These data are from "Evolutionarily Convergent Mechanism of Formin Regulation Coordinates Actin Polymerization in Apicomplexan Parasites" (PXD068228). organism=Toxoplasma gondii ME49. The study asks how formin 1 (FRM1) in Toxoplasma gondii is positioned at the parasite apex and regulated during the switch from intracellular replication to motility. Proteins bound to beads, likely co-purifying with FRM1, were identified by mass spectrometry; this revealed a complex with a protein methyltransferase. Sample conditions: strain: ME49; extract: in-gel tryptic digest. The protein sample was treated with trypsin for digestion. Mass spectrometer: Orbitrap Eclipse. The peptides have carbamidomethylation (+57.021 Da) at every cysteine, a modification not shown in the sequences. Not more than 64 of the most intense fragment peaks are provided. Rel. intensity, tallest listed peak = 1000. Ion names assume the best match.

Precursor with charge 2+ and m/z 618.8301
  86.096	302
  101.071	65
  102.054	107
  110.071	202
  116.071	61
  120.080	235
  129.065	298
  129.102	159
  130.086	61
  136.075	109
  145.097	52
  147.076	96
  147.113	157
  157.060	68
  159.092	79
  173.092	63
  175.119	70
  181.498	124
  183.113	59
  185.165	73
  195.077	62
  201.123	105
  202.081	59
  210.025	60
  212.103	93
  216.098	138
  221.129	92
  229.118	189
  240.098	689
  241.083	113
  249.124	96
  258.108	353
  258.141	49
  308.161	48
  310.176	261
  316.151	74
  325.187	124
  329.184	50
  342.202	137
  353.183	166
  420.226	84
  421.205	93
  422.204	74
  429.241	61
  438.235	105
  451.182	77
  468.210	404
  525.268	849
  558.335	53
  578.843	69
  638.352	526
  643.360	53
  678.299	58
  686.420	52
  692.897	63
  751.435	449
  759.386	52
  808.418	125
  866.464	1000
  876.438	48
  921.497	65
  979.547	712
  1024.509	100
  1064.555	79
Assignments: 147.113 y1; 310.176 y2; 438.235 y3; 525.268 y4; 638.352 y5; 751.435 y6; 866.464 y7; 979.547 y8; 258.108 b2; 129.102 y1-H2O; 130.086 y1-NH3; 420.226 y3-H2O; 421.205 y3-NH3; 240.098 b2-H2O; 241.083 b2-NH3; 353.183 b3-H2O; 468.210 b4-H2O; 102.054 a1; 183.113 IS-H2O internal; 201.123 IS internal; 216.098 SQ internal; 229.118 ID internal; 329.184 ISQ internal; 342.202 IDL internal; 86.096 L/I immonium; 101.071 Q immonium; 136.075 Y immonium
First choice: EQIDLISQYK (0.99)
Modified residues: none
Molecular formula: C55H89N13O19
Precursor error: +4.8 ppm
Intensity explained: 70%
Protein match: Uncharacterized protein (TGME49_313380, A0A125YKB4)
Residues: 213-222
Precursor neutral mass: 1235.646 Da
Order not fixed by the main ion series: E1-Q2